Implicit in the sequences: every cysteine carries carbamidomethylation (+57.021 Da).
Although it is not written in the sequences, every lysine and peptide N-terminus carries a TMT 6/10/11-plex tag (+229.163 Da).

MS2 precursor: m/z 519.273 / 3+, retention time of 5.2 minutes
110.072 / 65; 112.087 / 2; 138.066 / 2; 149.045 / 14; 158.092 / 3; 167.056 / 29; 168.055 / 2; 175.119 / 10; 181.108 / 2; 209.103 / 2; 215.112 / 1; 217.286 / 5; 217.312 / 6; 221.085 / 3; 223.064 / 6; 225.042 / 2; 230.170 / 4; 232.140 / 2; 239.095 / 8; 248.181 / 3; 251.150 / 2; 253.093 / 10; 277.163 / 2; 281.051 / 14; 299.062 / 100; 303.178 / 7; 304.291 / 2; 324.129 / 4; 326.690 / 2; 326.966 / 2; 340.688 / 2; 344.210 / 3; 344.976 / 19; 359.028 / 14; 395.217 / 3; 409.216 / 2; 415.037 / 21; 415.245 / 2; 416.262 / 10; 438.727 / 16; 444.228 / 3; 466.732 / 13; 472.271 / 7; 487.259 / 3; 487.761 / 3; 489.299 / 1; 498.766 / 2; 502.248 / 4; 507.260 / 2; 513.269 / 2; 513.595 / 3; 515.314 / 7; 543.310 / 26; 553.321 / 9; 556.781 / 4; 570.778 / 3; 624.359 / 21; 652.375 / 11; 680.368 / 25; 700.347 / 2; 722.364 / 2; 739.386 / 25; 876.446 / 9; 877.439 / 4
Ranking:
1. NAGAHHDAHLAGR 0.99
Cleavages seen: 11 of 12; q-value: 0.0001; Precursor neutral mass: 1554.797 Da
Identified fragments: 110.07 is Imm-H | 112.09 is Imm-R-NH3 | 158.09 is y1-NH3+ | 175.12 is y1+ | 181.11 is int(AH-CO) | 209.10 is int(AH) | 215.11 is y2-NH3+ | 230.17 is whole tag | 232.14 is y2+ | 251.15 is int(HL) | 253.09 is int(HD) | 277.16 is y5++ | 303.18 is y3+ | 324.13 is int(HDA) | 340.69 is b5++ | 344.21 is b1+ | 409.22 is b6++ | 416.26 is y4+ | 438.73 is y8++ | 466.73 is b7++ | 472.27 is b3+ | 502.25 is b8++ | 507.26 is y9++ | 513.27 is prec-H2O+++ | 513.60 is prec-NH3+++ | 515.31 is a4+ | 543.31 is b4+ | 553.32 is y5+ | 570.78 is b9++ | 624.36 is y6+ | 652.38 is a5+ | 680.37 is b5+ | 722.36 is y7-NH3+ | 739.39 is y7+ | 876.45 is y8+

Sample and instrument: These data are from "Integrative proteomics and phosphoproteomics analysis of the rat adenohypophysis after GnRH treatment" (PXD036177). The sample was obtained from Rattus norvegicus. Sample conditions: material: adenohypophysis; multiplexed conditions: negative control and GnRH (gonadorelin) treated. The sample was digested using trypsin. The fragmentation method was HCD, and the measurements were made on Q Exactive HF.